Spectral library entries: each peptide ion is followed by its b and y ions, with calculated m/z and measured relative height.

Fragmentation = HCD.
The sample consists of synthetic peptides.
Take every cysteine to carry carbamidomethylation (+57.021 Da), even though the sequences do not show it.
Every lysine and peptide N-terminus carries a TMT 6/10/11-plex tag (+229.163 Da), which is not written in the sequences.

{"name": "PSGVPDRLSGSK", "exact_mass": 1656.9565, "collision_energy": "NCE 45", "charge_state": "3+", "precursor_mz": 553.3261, "mz": [376.276,414.255,438.777,463.308,469.766,471.276,520.329,544.817,570.345,607.361,622.862,666.378,720.445,782.425,1088.626,1331.748], "intensity": [569,200,370,200,50,999,400,160,999,789,70,90,440,340,160,80], "ion": ["y1","b2","y6(2+)","y2","b7(2+)","b3","y3","y8(2+)","b4","y4","y10(2+)","y11(2+)","y5","b6","y8","y11"]}

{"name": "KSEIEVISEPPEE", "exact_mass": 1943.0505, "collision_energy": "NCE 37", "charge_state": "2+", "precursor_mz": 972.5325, "mz": [277.103,374.156,471.209,572.853,587.428,629.395,672.911,674.460,737.432,785.958,803.503,916.587,1045.629,1144.698,1257.782,1344.814,1473.856], "intensity": [30,400,999,360,90,160,90,20,30,20,100,60,210,160,90,60,50], "ion": ["y2","y3","y4","b6(2+)","b1","b7(2+)","b8(2+)","b2","b9(2+)","b10(2+)","b3","b4","b5","b6","b7","b8","b9"]}

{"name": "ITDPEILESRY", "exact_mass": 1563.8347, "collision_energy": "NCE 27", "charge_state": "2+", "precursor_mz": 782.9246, "mz": [343.254,425.214,444.302,554.257,559.329,667.341,692.388,780.425,785.424,898.508,1006.520,1011.592,1121.547,1140.635,1222.595], "intensity": [120,200,40,10,999,10,80,50,80,50,519,30,20,80,60], "ion": ["b1","y3","b2","y4","b3","y5","b10(2+)","y6","b5","b6","y8","b7","y9","b8","y10"]}

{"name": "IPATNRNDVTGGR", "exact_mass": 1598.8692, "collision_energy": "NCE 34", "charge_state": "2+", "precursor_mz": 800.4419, "mz": [175.119,232.140,289.162,343.254,390.210,489.278,511.344,556.307,604.305,612.392,629.318,713.386,718.348,726.435,882.536,1111.606,1257.629,1425.765], "intensity": [160,20,40,999,70,719,30,90,60,20,400,60,70,20,20,300,130,30], "ion": ["y1","y2","y3","b1","y4","y5","b3","b8(2+)","y6","b4","y12(2+)","b12(2+)","y7","b5","b6","b8","y12","b12"]}